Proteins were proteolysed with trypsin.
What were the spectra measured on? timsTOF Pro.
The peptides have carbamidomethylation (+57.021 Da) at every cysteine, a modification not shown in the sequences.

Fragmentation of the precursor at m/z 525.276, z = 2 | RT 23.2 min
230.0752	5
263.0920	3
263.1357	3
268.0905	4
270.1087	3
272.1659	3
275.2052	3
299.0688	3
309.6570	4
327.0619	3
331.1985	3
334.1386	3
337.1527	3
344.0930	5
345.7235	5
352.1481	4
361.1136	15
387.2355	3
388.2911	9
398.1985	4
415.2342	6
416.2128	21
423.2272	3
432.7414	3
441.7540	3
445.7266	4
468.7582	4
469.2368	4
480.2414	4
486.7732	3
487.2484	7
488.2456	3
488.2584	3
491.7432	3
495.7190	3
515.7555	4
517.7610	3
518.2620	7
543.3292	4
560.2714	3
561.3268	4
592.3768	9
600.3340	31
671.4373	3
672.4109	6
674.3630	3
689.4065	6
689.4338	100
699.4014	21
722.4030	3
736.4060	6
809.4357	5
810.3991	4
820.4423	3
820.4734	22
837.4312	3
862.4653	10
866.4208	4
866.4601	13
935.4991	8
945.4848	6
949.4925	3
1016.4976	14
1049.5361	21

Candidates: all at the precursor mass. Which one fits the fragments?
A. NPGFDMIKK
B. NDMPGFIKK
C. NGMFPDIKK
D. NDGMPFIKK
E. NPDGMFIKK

Select B (NDMPGFIKK).

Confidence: 0.99
Assignments: 230.0752: b2+, 275.2052: y2+, 344.0930: b3-NH3+, 361.1136: b3+, 388.2911: y3+, 415.2342: int(PGFI), 543.3292: int(PGFIK), 592.3768: y5+, 672.4109: y6-NH3+, 689.4338: y6+, 820.4734: y7+, 935.4991: y8+, 1049.5361: prec+
Looks chimeric with: TSYVIAPDGK (2+, m/z 525.78): 352.1481: b3+, 416.2128: y4+, 487.2484: y5+, 600.3340: y6+, 699.4014: y7+, 862.4653: y8+, 949.4925: y9+